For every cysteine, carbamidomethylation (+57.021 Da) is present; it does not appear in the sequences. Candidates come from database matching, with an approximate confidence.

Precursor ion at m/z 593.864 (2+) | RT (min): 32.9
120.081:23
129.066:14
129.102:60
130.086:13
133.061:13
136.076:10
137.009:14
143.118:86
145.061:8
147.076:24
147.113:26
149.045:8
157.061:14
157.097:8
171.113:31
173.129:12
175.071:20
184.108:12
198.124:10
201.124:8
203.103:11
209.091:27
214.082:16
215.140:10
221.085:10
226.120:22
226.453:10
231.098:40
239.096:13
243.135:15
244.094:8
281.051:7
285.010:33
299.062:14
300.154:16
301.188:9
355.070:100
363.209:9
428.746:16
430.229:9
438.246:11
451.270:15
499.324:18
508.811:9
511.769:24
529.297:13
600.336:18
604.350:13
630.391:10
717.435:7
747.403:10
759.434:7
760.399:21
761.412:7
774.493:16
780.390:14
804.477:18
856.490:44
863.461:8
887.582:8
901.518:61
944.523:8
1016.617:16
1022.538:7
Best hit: AVELFKPLAAK (99%)
Modified residues: none; Elemental formula: C57H95N13O14; Monoisotopic mass: 1185.7121 Da; Share of listed intensity explained: 28%; Cleavages seen: 5 of 10; Precursor neutral mass: 1185.713 Da; Order not fixed by the main ion series: A1-V2, F5-K6, P7-A10
Fragment assignments: 120.081 (imm F), 129.102 (y1-H2O), 130.086 (y1-NH3), 143.118 (a2), 147.113 (y1), 171.113 (b2), 201.124 (y2-NH3), 300.154 (b3), 499.324 (y5), 508.811 (y9²⁺), 774.493 (y7), 887.582 (y8), 1016.617 (y9)

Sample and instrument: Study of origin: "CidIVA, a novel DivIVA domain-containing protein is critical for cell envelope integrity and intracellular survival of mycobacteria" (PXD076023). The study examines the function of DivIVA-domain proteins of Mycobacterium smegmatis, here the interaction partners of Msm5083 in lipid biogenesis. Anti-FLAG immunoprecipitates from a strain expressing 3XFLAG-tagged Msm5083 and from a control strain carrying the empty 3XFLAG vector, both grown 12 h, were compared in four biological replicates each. Sample details: organism: Mycobacterium smegmatis; material: cell lysate immunoprecipitate; treatment: anti-FLAG pull-down; time: 12 h growth. Digestion protease: trypsin. MS instrument: orbitrap | fragmentation: HCD.